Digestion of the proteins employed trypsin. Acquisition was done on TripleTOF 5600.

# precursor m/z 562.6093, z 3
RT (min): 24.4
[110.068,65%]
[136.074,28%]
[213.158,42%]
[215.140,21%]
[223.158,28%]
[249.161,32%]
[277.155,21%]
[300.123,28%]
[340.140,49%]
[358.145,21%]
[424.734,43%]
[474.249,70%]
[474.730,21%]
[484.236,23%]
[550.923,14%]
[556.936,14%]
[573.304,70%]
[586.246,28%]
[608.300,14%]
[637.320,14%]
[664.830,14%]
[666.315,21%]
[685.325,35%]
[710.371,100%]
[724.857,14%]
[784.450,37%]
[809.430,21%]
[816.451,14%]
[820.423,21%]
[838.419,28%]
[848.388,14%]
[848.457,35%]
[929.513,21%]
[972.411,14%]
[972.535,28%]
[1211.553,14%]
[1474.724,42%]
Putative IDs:
#1 GYHLDVYQHVNNAR (99%)
PTMs: none; Theoretical neutral mass: 1684.8070 Da; Explained intensity: 50%; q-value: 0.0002; Protein's organism: Escherichia coli; Observed mass: 1684.806 Da
Peak identities:
710.371 → y6
474.249 → y4
573.304 → y5
110.068 → imm(H)
340.140 → b3-H2O
685.325 → b6
838.419 → y7
136.074 → imm(Y)
586.246 → b5
358.145 → b3
848.388 → b7
556.936 → precursor-NH3+++
608.300 → y10++
664.830 → y11++
724.857 → y12-NH3++